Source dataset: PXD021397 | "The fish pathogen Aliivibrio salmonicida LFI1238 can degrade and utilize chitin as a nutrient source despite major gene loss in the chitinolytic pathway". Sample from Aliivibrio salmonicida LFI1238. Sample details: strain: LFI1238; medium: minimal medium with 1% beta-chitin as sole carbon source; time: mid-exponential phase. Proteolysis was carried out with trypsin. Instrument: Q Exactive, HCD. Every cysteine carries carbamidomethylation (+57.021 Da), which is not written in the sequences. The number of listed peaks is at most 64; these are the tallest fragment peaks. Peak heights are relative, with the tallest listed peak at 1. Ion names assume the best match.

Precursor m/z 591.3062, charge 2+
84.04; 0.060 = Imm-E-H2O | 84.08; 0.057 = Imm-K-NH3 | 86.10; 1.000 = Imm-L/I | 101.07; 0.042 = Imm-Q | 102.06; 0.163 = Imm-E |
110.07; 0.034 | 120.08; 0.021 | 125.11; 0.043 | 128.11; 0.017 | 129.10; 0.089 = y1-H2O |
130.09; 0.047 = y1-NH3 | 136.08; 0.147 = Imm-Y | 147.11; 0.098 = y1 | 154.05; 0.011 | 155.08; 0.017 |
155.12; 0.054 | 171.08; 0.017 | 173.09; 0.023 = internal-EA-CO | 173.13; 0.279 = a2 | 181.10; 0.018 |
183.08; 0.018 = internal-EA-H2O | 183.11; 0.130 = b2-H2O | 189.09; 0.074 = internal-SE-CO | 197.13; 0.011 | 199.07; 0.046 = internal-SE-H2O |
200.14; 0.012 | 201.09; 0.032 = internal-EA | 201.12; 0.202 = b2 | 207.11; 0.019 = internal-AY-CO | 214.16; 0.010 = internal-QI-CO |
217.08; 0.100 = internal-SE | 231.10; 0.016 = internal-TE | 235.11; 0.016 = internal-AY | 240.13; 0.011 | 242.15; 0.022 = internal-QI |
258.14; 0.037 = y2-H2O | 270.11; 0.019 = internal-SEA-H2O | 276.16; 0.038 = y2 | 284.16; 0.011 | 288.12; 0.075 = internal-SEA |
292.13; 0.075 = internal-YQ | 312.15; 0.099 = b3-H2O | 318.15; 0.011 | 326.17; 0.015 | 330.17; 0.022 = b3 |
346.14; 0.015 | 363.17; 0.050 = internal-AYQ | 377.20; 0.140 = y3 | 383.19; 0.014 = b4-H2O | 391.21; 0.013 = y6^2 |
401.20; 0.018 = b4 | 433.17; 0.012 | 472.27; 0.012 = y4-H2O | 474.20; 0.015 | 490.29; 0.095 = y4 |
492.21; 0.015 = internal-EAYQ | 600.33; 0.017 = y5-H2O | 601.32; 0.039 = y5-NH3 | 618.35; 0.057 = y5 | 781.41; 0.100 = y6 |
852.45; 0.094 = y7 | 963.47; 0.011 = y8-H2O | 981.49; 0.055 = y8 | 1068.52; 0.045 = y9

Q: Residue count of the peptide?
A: It contains 10 residues.

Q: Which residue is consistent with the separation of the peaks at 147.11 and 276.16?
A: The spacing comes out at 129.05. That corresponds to glutamate (E), residue mass 129.04.

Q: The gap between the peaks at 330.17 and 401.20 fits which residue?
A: The peaks are 71.03 apart, matching alanine (A) with residue mass 71.04.

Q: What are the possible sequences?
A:
1) LSEAYQITEK, 0.99

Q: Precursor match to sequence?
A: theoretical_mz=591.3061; error=+0.2 ppm.

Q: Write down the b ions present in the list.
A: b2, b3 and b4.